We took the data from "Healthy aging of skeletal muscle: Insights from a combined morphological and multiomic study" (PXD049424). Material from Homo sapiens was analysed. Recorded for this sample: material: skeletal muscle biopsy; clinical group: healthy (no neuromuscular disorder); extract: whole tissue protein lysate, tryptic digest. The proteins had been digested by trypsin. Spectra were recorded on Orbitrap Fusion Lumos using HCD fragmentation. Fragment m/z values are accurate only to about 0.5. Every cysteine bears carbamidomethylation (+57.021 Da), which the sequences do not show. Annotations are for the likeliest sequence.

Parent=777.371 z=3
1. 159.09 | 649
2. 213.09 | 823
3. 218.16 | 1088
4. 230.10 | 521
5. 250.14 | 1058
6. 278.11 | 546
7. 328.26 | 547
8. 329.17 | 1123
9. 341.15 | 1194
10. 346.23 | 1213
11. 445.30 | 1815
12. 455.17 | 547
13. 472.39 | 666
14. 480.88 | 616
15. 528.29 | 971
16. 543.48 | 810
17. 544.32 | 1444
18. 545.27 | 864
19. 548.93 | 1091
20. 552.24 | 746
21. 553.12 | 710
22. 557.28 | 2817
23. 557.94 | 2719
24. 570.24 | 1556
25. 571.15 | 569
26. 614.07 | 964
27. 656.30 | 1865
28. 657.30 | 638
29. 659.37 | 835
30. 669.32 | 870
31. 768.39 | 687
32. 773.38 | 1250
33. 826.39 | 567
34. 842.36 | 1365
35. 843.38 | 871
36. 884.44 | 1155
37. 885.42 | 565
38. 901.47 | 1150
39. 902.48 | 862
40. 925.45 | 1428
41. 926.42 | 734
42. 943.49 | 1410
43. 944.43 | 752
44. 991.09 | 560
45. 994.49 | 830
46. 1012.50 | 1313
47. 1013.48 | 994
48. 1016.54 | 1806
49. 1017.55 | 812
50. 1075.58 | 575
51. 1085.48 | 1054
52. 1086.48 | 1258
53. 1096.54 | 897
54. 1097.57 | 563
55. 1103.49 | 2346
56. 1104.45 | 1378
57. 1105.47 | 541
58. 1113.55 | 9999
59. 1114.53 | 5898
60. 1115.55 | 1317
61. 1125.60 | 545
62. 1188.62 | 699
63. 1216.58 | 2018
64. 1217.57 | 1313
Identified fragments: 159.09 imm(W), 218.16 y2, 250.14 a2, 278.11 b2, 328.26 y3-H2O, 346.23 y3, 445.30 y4, 472.39 b7++, 528.29 b4, 544.32 y5, 552.24 b8++, 557.28 y10++, 614.07 y11++, 656.30 b5, 659.37 y6, 773.38 y7, 842.36 b6, 843.38 b6 13C, 884.44 y8-NH3 or b14-H2O++, 901.47 y8, 925.45 b7-H2O, 943.49 b7, 944.43 b7 13C, 1016.54 y9, 1017.55 y9 13C, 1075.58 a8, 1085.48 b8-H2O, 1086.48 b8-NH3, 1096.54 y10-NH3, 1097.57 y10-NH3 13C, 1103.49 b8, 1104.45 b8 13C, 1113.55 y10, 1114.53 y10 13C, 1216.58 b9, 1217.57 b9 13C
Plausible peptides:
1. NYLHQWTCLPDQNDVVQAK at M+1 0.80
2. NYLHQWTCLPDQ(+0.98)NDVVQAK 0.05
Protein's organism: Homo sapiens